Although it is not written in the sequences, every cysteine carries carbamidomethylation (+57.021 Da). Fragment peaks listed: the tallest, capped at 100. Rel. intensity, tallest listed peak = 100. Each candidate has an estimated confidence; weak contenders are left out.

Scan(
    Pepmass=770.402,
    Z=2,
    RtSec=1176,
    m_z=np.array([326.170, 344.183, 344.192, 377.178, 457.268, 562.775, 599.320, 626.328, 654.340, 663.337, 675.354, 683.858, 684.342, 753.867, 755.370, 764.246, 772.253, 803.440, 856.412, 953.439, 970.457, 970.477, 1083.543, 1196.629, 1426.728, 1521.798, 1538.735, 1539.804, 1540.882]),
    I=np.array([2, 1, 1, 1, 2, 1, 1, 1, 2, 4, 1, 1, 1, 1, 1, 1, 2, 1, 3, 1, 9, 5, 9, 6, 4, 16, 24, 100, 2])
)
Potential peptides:
#1 LTEIINTEHENVK [99%]
Elemental formula: C66H110N18O24; Share of listed intensity explained: 71%; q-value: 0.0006; Observed mass: 1538.789 Da; Order not shown by the fragments: H9-K13
Fragment matches:
y5	626.328
y6	755.370
y7	856.412
y8	970.457
y9	1083.543
y10	1196.629
y11++	663.337
y12	1426.728
b3	344.183
b4	457.268
y8-NH3	953.439
y11-H2O++	654.340
b3-H2O	326.170
prec	1539.804

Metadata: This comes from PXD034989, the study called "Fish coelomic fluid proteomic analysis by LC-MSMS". Sample details: organism: Oncorhynchus mykiss. Proteolysis: trypsin. Spectra were acquired on timsTOF Pro.